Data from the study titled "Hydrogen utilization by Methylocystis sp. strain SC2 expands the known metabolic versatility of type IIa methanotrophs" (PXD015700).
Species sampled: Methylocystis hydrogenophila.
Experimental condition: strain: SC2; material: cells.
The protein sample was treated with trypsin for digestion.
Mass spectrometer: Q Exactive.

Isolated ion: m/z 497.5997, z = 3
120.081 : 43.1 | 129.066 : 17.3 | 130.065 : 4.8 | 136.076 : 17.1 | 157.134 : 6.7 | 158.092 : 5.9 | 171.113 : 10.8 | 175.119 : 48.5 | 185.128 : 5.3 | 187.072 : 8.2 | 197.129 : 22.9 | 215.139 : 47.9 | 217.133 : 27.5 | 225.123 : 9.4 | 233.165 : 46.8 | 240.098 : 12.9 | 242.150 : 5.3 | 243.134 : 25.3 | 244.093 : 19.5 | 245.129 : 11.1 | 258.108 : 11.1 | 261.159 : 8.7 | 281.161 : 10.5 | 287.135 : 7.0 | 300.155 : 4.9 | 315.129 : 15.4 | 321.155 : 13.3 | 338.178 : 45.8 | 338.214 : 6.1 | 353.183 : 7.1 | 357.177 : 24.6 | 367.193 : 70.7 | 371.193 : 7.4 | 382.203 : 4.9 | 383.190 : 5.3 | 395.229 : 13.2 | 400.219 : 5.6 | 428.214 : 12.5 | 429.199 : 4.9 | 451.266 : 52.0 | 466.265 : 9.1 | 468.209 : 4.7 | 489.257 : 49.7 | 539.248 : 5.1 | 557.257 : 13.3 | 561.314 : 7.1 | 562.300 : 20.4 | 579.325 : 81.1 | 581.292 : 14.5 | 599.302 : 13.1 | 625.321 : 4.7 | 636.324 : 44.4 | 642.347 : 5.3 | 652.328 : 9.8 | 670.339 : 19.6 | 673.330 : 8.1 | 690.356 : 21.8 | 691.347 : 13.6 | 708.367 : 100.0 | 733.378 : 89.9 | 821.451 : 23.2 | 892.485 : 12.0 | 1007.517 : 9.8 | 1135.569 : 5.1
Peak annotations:
- 708.37: y5
- 579.33: y4
- 451.27: y3
- 175.12: y1
- 215.14: a2
- 338.18: y2
- 243.13: b2
- 357.18: LGAD internal
- 821.45: y6
- 690.36: y5-H2O
- 562.30: y4-NH3
- 670.34: b7
- 244.09: GAD internal
- 129.07: GA internal
- 136.08: imm. Y
- 315.13: GADA internal
- 581.29: b6-H2O
- 691.35: y5-NH3
- 321.16: y2-NH3
- 395.23: b4-H2O
- 599.30: b6
- 240.10: EQ-H2O internal
- 892.49: y7
- 258.11: EQ internal
- 171.11: LG internal
- 652.33: b7-H2O
- 1007.52: y8
- 225.12: b2-H2O
- 466.27: b5-H2O
- 187.07: AD internal
- 371.19: LEQ internal
- 353.18: LEQ-H2O internal
- 561.31: y4-H2O
- 157.13: AL-CO internal
- 158.09: y1-NH3
- 242.15: QL internal
- 185.13: AL internal
- 642.35: a7
- 1135.57: y10
- 429.20: DALE internal
- 300.16: DAL internal
Likeliest peptide: ELLGADALEQLYR (confidence 0.99)
Mass error: -0.3 ppm
Bond coverage: 10 of 12
Measured neutral mass: 1489.777 Da
Order not shown by the fragments: E1-L2, G4-A5